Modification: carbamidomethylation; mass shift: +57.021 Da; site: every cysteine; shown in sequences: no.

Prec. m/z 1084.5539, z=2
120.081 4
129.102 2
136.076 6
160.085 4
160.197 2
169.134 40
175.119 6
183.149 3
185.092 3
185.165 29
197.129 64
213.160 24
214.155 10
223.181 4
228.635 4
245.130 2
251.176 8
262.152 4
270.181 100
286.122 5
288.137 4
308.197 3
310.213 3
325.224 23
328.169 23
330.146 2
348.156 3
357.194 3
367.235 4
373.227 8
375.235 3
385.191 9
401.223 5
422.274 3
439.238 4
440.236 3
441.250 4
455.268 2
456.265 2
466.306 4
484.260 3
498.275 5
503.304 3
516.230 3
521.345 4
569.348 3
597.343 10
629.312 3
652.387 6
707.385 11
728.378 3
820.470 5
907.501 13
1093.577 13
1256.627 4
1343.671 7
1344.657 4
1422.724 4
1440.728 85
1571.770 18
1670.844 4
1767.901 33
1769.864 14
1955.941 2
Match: LVGMPVMPSYWSLGFQLSR, 99%
PTMs: none
Formula: C101H154N24O25S2
Calculated mass: 2167.0958 Da
Precursor error: -1.2 ppm
Share of listed intensity explained: 80%
Bonds covered: 15 of 18
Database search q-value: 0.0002
Source protein: Maltase-glucoamylase (MGAM, A0A8V0XE23)
Residues: 322-340
Organism: Gallus gallus
Peaks accounted for:
120.081 4 Imm-F
129.102 2 unknown
136.076 6 Imm-Y
160.085 4 unknown
160.197 2 unknown
169.134 40 internal-PV-CO
175.119 6 y1
183.149 3 unknown
185.092 3 internal-PS
185.165 29 a2
197.129 64 internal-PV
213.160 24 b2
214.155 10 unknown
223.181 4 unknown
228.635 4 unknown
245.130 2 unknown
251.176 8 unknown
262.152 4 y2
270.181 100 b3
286.122 5 internal-GMP
288.137 4 internal-VGM
308.197 3 unknown
310.213 3 unknown
325.224 23 unknown
328.169 23 internal-MPV
330.146 2 internal-PSY-H2O
348.156 3 internal-PSY
357.194 3 unknown
367.235 4 unknown
373.227 8 a4
375.235 3 y3
385.191 9 internal-VGMP
401.223 5 b4
422.274 3 unknown
439.238 4 unknown
440.236 3 unknown
441.250 4 unknown
455.268 2 unknown
456.265 2 unknown
466.306 4 unknown
484.260 3 unknown
498.275 5 b5
503.304 3 unknown
516.230 3 unknown
521.345 4 unknown
569.348 3 a6
597.343 10 b6
629.312 3 unknown
652.387 6 unknown
707.385 11 y6
728.378 3 b7
820.470 5 y7
907.501 13 y8
1093.577 13 y9
1256.627 4 y10
1343.671 7 y11
1344.657 4 unknown
1422.724 4 y12-H2O
1440.728 85 y12
1571.770 18 y13
1670.844 4 y14
1767.901 33 y15
1769.864 14 unknown
1955.941 2 y17

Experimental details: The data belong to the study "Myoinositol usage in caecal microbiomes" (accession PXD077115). The sample was obtained from Gallus gallus. The sample: material: enrichment culture cell pellet from caecal digesta; treatment: 13C-labelled myo-inositol, 1 mM; dose: 1 mM; time: 8 hour incubation; medium: anaerobic minimal medium, 39 °C. The protease used was trypsin. Mass spectrometer Q Exactive HF, fragmentation HCD.